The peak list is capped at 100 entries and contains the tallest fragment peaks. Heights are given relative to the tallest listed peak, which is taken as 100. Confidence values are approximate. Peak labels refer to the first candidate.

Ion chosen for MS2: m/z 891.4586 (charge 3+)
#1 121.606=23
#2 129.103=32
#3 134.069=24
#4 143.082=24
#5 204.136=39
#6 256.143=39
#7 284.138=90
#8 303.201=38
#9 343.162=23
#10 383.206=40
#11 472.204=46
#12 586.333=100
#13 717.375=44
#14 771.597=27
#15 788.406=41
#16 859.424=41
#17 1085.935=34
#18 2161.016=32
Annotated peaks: 129.103 y1-H2O | 143.082 internal AA | 204.136 y2 | 256.143 internal PW-CO | 284.138 internal PW | 303.201 y3 | 343.162 b3 | 383.206 internal PWV | 472.204 b4 | 586.333 y5 | 717.375 y6 | 788.406 y7
Top hit: LNDELTNSIASVTEAAAIAAMPWVGK [fairly high, 90%]
Mods: none
Molecular formula: C117H190N30O39S
Error: +0.5 ppm
Intensity explained: 75%
Bonds covered: 7 of 25
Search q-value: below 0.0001
Protein's organism: Proteus mirabilis
Observed mass: 2671.354 Da
Order taken from the database: L1-D3, L5-A19, P22-W23, G25-K26

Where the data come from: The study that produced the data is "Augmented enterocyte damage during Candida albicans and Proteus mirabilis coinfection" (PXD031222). Organisms in this study: Candida albicans and Proteus mirabilis HI4320. The study asks why coinfection of enterocytes with Candida albicans and Proteus mirabilis causes more host cell damage than either microbe alone. For proteomics, P. mirabilis was grown in plain cell culture medium (KBM) or in Candida-conditioned KBM (CCM) for 5 h. Bacterial pellets (proteome) and supernatants (secretome) were analysed to compare hemolysin HpmA abundance. The sample: strain: HI4320; medium: KBM cell culture medium; treatment: none (unconditioned medium); time: 5 h. Proteolysis was carried out with trypsin. Acquisition was done on Q Exactive HF.